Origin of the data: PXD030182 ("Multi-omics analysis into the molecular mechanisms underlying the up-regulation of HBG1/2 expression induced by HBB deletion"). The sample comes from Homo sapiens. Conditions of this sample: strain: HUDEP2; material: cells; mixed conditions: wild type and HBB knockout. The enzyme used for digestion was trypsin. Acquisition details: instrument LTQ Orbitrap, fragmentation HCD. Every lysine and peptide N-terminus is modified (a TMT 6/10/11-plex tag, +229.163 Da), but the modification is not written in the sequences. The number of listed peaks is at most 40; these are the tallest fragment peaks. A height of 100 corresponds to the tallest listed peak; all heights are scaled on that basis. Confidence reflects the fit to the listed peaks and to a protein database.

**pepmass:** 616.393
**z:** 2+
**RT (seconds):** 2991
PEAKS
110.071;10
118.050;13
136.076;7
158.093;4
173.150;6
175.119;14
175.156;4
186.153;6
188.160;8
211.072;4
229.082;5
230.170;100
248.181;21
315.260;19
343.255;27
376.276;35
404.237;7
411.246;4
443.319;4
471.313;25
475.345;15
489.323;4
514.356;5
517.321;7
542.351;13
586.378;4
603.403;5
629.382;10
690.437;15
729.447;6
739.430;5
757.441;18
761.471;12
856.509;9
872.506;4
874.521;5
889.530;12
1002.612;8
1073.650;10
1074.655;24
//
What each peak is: 230.170 is intact tag, 376.276 is y1, 343.255 is b1, 471.313 is b2, 315.260 is a1, 757.441 is b5, 475.345 is y2, 690.437 is y4, 542.351 is b3, 889.530 is y6, 761.471 is y5, 629.382 is b4, 856.509 is b6, 729.447 is a5, 603.403 is y3, 514.356 is a3, 739.430 is b5-H2O, 443.319 is a2, 872.506 is y6-NH3, 586.378 is y3-NH3
Proposed sequence: LQASQVK
ID confidence: 99%
Modifications: only the fixed ones; Molecular formula: C49[13C]8H100N12[15N]2O15; Monoisotopic mass: 1230.7702 Da; Measured neutral mass: 1230.771 Da